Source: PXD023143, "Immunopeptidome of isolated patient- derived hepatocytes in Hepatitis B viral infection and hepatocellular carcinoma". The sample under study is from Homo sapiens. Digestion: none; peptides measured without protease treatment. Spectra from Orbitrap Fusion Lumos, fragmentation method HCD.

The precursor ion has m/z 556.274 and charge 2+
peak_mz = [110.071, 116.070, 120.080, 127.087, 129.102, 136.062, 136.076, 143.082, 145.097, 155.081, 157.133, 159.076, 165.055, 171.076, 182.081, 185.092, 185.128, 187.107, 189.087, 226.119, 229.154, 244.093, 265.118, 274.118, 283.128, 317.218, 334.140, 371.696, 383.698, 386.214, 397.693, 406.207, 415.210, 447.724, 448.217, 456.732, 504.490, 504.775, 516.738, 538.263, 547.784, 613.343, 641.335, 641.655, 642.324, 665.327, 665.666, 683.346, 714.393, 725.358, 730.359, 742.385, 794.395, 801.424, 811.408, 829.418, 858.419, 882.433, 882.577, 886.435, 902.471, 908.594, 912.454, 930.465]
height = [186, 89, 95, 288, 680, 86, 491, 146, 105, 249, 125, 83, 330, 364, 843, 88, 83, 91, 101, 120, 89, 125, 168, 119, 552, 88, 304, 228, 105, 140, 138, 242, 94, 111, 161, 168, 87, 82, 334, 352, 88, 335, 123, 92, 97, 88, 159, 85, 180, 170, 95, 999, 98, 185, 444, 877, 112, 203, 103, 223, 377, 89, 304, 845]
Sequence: TQRLNESTY [near certain]
Modified residues: none
Backbone bonds with an ion: 6 of 8
Organism: Homo sapiens
Neutral mass: 1110.533 Da
Interpreted peaks: {"136.08": "imm(Y)", "171.08": "int(ST-H2O)", "182.08": "y1", "189.09": "int(ST)", "244.09": "int(NE)", "265.12": "y2-H2O", "283.13": "y2", "371.70": "b6^2+", "386.21": "b3", "406.21": "b7-H2O^2+", "415.21": "b7^2+", "456.73": "b8-H2O^2+", "613.34": "b5", "714.39": "a6", "725.36": "b6-NH3", "742.39": "b6", "801.42": "a7", "811.41": "b7-H2O", "829.42": "b7", "882.43": "y7", "902.47": "a8", "912.45": "b8-H2O", "930.47": "b8"}